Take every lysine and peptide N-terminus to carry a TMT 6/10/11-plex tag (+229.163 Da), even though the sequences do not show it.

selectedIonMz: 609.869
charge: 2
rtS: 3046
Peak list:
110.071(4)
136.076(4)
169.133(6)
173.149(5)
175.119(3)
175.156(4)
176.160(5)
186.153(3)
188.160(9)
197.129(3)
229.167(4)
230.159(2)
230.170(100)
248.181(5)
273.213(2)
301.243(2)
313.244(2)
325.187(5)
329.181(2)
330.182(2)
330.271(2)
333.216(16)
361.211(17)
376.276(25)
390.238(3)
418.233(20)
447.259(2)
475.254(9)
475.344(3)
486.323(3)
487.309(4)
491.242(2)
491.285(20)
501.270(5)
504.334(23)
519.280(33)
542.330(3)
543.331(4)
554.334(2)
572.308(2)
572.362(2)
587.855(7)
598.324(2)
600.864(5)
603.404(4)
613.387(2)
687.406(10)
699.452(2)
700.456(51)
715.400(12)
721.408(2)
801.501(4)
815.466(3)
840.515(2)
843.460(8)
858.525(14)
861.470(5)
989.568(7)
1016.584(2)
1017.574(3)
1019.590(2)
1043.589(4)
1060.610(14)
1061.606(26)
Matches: {"MGTPVQK": "99%"}
Modified residues: only the fixed ones; Elemental formula: C48[13C]8H97N11[15N]2O14S; Calculated mass: 1217.7208 Da; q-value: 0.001; Protein: Proliferation marker protein Ki-67 (MKI67, P46013); Protein's organism: Homo sapiens; Precursor neutral mass: 1217.723 Da; Order not shown by the fragments: none
Peak assignments:
int. PV-CO: 169.133
int. PV: 197.129
whole tag: 230.170
int. PVQ: 325.187
a1: 333.216
b1: 361.211
y1: 376.276
a2: 390.238
b2: 418.233
y2-H2O: 486.323
y2-NH3: 487.309
a3: 491.285
b3-H2O: 501.270
y2: 504.334
b3: 519.280
b4-H2O: 598.324
prec-H2O 2+: 600.864
y3: 603.404
a5: 687.406
y4: 700.456
b5: 715.400
y5: 801.501
a6: 815.466
y6-H2O: 840.515
b6: 843.460
y6: 858.525

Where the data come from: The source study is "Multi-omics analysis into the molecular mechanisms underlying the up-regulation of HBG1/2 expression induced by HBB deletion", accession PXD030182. The sample comes from Homo sapiens. Recorded for this sample: strain: HUDEP2; material: cells; mixed conditions: wild type and HBB knockout. Cleaved with trypsin. Note that the data were acquired on LTQ Orbitrap with HCD fragmentation.